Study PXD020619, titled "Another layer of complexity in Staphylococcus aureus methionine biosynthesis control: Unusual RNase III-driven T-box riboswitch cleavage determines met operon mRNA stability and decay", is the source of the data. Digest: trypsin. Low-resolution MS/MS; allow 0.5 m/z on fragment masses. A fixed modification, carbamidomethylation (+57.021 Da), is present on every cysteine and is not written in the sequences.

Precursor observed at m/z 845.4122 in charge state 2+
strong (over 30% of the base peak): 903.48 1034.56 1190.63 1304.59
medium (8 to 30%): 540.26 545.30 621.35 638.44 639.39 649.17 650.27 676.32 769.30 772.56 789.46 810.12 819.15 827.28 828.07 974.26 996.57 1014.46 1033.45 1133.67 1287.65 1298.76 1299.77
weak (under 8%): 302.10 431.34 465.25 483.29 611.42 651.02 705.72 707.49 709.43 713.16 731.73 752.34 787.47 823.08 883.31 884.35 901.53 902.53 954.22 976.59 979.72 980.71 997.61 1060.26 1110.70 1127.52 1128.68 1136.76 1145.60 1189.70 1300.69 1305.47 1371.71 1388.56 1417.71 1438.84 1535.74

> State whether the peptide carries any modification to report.
Yes, the peptide carries a heavy SILAC label on K16.

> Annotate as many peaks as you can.
1034.56 → y8+
1304.59 → y11+
1190.63 → y10+
903.48 → y7+
545.30 → y4+
676.32 → y5+
1133.67 → y9+
789.46 → y6+
638.44 → b8-H2O+
769.30 → b9-H2O+
772.56 → y14-H2O++
996.57 → b11-H2O+
540.26 → b7-NH3+
1014.46 → b11+
810.12 → y15++
1287.65 → y11-NH3+
1388.56 → b14+
302.10 → y2+
1127.52 → b12-H2O+
1145.60 → b12+
787.47 → b9+
1535.74 → b15+
1371.71 → b14-NH3+
483.29 → b6-NH3+
709.43 → y12++
1305.47 → y11+ 13C
431.34 → y3+
901.53 → b10+
1417.71 → y12+

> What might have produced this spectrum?
#1 AGGSINGVMNLMNEFK(+8)	99%

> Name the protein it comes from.
Pur operon repressor (purR, A0A0H3KB19), residues 208 to 223.

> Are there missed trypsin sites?
None present.